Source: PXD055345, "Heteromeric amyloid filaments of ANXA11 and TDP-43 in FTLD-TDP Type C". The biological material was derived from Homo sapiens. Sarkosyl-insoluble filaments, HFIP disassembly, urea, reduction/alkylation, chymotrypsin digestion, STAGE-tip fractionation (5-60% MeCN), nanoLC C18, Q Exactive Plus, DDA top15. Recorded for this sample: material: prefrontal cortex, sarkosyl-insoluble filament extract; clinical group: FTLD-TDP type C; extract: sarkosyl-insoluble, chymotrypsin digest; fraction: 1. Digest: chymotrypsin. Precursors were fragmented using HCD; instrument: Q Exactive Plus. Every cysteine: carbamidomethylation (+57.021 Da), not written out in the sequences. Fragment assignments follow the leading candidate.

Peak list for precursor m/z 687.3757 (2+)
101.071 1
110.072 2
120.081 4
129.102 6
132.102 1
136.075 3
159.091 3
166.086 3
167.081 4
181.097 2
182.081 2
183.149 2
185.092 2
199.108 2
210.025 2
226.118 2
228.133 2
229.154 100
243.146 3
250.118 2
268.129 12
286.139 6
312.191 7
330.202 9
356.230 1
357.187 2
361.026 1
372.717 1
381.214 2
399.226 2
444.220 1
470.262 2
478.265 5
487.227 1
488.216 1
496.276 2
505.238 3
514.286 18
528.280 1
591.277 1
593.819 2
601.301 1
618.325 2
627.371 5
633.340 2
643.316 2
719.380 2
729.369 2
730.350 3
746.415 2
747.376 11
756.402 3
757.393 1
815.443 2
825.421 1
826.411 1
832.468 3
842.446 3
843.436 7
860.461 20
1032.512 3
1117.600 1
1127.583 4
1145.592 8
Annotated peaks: {"132.102": "y1", "229.154": "y2", "330.202": "y3", "514.286": "y5", "627.371": "y6", "243.146": "b2", "357.187": "b3", "444.220": "b4", "747.376": "b7", "860.461": "b8", "1145.592": "b11", "312.191": "y3-H2O", "399.226": "y4-H2O", "496.276": "y5-H2O", "226.118": "b2-NH3", "729.369": "b7-H2O", "730.350": "b7-NH3", "842.446": "b8-H2O", "843.436": "b8-NH3", "1127.583": "b11-H2O", "719.380": "a7", "832.468": "a8", "1117.600": "a11", "167.081": "internal-PS-H2O", "181.097": "internal-TP-H2O", "185.092": "internal-PS", "199.108": "internal-TP", "268.129": "internal-PST-H2O", "286.139": "internal-PST", "120.081": "F immonium"}
Proposed sequence: NKNSFGVIPSTPL - 0.99
Modifications: none; Calculated monoisotopic mass: 1372.7351 Da; Matched intensity: 78%; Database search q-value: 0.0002; Taxon: Homo sapiens; Residues the ladder does not order: N1-K2, F5-V7, P9-S10